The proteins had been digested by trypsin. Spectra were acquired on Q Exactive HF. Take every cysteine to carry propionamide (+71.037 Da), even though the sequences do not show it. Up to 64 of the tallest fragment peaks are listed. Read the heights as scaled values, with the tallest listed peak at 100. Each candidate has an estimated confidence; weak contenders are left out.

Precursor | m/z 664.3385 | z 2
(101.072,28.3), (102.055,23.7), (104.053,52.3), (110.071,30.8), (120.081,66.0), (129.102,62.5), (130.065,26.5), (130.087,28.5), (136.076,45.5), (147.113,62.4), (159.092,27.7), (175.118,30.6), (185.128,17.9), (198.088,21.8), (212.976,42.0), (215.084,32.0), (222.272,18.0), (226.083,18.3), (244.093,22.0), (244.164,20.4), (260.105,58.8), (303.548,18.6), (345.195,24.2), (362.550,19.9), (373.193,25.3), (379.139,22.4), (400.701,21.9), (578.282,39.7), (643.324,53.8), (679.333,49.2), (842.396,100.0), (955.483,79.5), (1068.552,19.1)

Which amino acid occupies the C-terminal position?
R (arginine).

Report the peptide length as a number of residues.
Residues: 13.

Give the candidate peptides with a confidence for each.
GAMIIYTSGTTGR (confidence 0.99)

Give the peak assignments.
175.118 is y1 +R; 578.282 is y6; 679.333 is y7 +T; 842.396 is y8 +Y; 955.483 is y9 +I; 1068.552 is y10 +I; 260.105 is b3 +GAM; 373.193 is b4 +I; 101.072 is a2; 345.195 is a4; 104.053 is imm. M; 136.076 is imm. Y